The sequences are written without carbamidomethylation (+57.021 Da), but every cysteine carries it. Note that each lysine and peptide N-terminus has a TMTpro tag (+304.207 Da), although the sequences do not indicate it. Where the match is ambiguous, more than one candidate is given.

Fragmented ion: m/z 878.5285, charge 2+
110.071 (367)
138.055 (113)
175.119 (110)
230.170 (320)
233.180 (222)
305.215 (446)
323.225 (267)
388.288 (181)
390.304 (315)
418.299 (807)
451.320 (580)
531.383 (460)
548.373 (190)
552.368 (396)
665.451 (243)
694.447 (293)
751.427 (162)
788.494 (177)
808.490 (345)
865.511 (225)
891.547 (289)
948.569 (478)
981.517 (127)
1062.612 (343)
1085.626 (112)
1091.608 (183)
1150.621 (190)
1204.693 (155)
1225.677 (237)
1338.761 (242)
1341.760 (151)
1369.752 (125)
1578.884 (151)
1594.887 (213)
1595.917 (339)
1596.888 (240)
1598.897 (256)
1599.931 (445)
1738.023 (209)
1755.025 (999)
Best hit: ILYNGPEITK [0.99]
Modifications: only the fixed ones; Molecular formula: C69[13C]14H136N14[15N]4O22; Error: -0.2 ppm; Protein: HECT domain E3 ubiquitin protein ligase 4 (Hectd4, A0A8I5ZZM0); Location: 1298-1307; Species: Rattus norvegicus; Residues the ladder does not order: P6-E7
Assigned peaks: 305.22 whole tag, 390.30 a1, 418.30 b1, 451.32 y1, 531.38 b2, 552.37 y2, 665.45 y3, 694.45 b3, 808.49 b4, 865.51 b5, 891.55 y5, 948.57 y6, 1062.61 y7, 1091.61 b7, 1204.69 b8, 1225.68 y8, 1338.76 y9

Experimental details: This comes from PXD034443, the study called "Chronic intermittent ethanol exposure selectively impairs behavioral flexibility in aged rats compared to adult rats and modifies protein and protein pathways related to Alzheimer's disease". Organism(s): Rattus norvegicus. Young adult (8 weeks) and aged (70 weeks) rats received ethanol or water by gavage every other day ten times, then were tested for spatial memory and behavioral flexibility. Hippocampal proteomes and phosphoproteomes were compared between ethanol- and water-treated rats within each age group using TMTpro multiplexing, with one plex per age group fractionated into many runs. The sample: material: hippocampus; time: aged (70 weeks old at start); tmt mix: ethanol gavage and water gavage rats; fraction: 12. Protein digestion was performed with trypsin. The data come from Q Exactive HF.